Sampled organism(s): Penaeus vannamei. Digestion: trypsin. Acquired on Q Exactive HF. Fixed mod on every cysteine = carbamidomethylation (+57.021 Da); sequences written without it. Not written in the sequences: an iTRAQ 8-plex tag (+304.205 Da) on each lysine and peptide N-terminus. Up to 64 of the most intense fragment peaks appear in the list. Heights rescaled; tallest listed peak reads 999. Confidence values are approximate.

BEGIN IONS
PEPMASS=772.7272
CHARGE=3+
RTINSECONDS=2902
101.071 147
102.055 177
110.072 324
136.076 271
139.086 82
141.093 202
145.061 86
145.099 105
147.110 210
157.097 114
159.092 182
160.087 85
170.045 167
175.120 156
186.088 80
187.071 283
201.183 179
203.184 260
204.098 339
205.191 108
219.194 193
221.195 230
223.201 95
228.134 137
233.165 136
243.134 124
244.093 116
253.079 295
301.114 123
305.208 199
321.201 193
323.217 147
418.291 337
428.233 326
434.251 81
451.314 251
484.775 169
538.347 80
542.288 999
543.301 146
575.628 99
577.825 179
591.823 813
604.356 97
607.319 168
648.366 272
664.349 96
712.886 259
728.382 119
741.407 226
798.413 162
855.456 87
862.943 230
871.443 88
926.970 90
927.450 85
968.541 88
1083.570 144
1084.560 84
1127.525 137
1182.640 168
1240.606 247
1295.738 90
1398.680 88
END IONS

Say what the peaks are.
204.10 y2, 418.29 b1, 604.36 b3, 741.41 b4, 855.46 b5, 428.23 b5(2+), 968.54 b6, 484.78 b6(2+), 1083.57 b7, 542.29 b7(2+), 1182.64 b8, 591.82 b8(2+), 1295.74 b9, 648.37 b9(2+), 712.89 b10(2+), 798.41 b12(2+), 862.94 b13(2+), 926.97 b14(2+), 186.09 y2-H2O, 187.07 y2-NH3, 228.13 int. NI, 243.13 int. LE, 244.09 int. NE, 301.11 int. EGN, 101.07 Imm-Q, 102.06 Imm-E, 110.07 Imm-H

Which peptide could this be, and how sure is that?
{"LGEHNIDVLEGNEQFINA": "confident"}

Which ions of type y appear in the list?
y2.

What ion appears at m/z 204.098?
The peak at m/z 204.098 belongs to y2, i.e. the last 2 residues (NA), charge 1+.